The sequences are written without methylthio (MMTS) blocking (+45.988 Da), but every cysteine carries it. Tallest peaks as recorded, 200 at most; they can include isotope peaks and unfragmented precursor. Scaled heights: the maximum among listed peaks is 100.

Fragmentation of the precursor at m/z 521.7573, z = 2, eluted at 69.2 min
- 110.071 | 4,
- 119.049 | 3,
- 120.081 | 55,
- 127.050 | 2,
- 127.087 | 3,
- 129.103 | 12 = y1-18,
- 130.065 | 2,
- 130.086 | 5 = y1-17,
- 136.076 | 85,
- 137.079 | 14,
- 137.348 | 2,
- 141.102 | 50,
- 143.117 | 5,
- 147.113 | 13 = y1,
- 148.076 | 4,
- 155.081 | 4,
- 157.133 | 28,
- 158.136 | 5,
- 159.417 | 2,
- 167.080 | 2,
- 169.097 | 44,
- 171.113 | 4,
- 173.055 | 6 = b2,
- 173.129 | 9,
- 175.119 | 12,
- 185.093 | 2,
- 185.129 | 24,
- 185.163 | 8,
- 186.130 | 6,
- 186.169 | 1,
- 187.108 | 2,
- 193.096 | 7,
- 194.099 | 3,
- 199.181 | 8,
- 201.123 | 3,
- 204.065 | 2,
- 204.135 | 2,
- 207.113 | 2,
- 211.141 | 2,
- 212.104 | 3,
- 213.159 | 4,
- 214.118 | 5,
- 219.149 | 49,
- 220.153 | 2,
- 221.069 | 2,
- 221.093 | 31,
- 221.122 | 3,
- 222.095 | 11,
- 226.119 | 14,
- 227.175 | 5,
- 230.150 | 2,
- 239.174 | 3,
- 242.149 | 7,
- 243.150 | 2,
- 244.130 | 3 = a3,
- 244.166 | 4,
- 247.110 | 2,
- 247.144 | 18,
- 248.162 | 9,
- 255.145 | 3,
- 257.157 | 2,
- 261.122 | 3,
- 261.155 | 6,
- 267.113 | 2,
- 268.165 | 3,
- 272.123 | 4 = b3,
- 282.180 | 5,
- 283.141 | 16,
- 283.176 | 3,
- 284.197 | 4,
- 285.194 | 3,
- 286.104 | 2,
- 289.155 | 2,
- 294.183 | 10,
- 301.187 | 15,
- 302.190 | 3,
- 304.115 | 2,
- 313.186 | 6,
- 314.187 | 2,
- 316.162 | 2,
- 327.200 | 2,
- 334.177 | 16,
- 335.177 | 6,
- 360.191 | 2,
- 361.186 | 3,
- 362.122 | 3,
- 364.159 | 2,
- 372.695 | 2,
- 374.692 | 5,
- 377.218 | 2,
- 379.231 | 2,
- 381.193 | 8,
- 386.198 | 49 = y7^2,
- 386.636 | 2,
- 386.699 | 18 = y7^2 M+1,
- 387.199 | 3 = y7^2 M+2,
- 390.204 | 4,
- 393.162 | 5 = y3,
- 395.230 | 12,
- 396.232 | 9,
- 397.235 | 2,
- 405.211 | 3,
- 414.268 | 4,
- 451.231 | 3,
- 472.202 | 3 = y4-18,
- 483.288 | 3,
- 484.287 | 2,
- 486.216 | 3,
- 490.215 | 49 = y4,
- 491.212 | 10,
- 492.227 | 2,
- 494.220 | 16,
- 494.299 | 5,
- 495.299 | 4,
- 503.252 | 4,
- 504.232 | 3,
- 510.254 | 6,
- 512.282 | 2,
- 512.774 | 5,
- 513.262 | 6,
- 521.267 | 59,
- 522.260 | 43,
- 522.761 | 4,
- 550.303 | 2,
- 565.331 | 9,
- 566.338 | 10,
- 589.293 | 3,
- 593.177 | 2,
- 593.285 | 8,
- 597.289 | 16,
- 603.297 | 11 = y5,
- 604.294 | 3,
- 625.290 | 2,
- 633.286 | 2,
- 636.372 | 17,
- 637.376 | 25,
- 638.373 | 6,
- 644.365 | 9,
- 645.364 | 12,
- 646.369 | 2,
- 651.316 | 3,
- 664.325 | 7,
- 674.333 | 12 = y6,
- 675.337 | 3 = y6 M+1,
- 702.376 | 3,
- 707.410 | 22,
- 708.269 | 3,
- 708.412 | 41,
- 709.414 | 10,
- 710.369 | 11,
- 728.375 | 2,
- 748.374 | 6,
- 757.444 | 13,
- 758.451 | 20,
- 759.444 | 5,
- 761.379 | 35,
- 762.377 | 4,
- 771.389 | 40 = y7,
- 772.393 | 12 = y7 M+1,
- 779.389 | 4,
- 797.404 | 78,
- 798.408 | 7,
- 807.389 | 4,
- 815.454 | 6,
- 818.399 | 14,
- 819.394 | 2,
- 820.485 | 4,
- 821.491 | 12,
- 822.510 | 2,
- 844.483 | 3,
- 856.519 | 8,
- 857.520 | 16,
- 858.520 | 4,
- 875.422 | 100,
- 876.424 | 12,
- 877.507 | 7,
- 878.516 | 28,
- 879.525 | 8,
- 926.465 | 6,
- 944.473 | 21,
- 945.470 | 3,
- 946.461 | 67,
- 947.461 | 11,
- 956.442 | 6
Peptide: GDVPALPPCK, good
Mods: only the fixed ones | Calculated monoisotopic mass: 1041.4987 Da | Error: +1.3 ppm | Bonds covered: 7 of 9 | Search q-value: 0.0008
Another precursor seems to contribute: ALVLTEIGPK (2+, m/z 520.82): b2 185.129, y2 244.166, b3 284.197, y3 301.187, y4 414.268, y6 644.365, y7 757.444, y8 856.519

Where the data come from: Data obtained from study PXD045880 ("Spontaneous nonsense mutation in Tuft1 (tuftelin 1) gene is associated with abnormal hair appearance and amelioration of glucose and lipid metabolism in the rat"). Sample species: Rattus norvegicus. Conditions of this sample: strain: BXH6 recombinant inbred; material: liver; genotype: wild type. Enzyme used for proteolysis: trypsin. Measured on Orbitrap Exploris 480 (HCD).